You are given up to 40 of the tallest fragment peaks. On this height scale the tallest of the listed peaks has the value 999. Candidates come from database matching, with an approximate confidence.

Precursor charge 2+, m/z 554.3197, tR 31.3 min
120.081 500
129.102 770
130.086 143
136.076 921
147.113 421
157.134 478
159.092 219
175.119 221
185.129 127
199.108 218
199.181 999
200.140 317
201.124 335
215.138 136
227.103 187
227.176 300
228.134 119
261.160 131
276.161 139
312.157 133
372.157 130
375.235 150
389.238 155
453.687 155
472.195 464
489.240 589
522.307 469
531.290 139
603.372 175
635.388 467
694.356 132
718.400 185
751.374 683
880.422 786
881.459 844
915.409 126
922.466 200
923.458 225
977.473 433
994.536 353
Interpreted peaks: {"y1": 147.113, "y3": 389.238, "y5": 603.372, "y6": 718.400, "y7": 881.459, "y8": 994.536, "b2": 227.176, "y1-H2O": 129.102, "y1-NH3": 130.086, "a2": 199.181, "immonium Y": 136.076}
Top candidate: ILYDTLLEK (0.99)
Mods: none
Elemental formula: C52H86N10O16
Intensity explained: 39%
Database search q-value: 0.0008
Precursor neutral mass: 1106.625 Da
Likely co-fragmented peptide: DLEKNEEGILFVTR (3+), giving y1 175.119, y3 375.235, y4 522.307, y5 635.388, b8 915.409

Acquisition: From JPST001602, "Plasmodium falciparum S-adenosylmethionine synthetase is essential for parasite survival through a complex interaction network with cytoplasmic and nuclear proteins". Experimental condition: organism: Plasmodium falciparum; strain: NF54; extract: streptavidin pull-down of biotinylated proteins; method: nanoLC-MS/MS Orbitrap Exploris 480 DDA positive mode. Peptides were produced with trypsin as the protease. Fragmentation mode: HCD.